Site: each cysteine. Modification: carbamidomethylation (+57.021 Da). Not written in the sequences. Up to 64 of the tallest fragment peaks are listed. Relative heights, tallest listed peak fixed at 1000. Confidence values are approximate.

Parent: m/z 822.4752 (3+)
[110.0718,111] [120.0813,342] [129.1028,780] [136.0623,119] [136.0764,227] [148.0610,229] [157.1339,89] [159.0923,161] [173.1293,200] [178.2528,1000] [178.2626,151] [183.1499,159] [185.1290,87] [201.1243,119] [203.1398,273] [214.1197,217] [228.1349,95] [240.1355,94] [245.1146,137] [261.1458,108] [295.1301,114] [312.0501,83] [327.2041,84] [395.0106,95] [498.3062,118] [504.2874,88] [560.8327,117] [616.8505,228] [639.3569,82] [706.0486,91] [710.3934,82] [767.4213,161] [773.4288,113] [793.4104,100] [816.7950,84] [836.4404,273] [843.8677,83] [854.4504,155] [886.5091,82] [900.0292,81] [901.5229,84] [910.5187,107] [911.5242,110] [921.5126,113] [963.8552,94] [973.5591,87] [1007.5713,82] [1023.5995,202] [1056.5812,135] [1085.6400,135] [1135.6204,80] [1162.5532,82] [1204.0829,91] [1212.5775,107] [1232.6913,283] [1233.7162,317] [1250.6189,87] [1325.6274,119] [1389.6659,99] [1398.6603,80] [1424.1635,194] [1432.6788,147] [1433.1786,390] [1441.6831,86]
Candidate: VNLNNIKNIPIPTLKDFAKALE, near certain, 99%
Mods: none
Elemental formula: C113H189N29O32
Precursor mass error: -0.6 ppm
Matched intensity: 23%
Backbone bonds with an ion: 10 of 21
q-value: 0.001
Measured neutral mass: 2464.404 Da
Order not fixed by the main ion series: V1-N2, N4-N8, P12-L14, D16-A20
Ion assignments: 120.0813 -> Imm-F; 148.0610 -> y1+; 214.1197 -> b2+; 261.1458 -> y2+; 327.2041 -> b3+; 504.2874 -> internal-LKDF; 560.8327 -> b10++; 616.8505 -> y11++; 793.4104 -> y7+; 816.7950 -> parent-NH3+++; 910.5187 -> b8+; 911.5242 -> b8+ isotope; 921.5126 -> y8+; 1023.5995 -> b9+; 1232.6913 -> y11+

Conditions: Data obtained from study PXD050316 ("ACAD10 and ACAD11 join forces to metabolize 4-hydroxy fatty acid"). The material is from Homo sapiens. The peptides come from proteins digested with Glu-C. MS2 spectra: HCD, acquired on Orbitrap Fusion Lumos.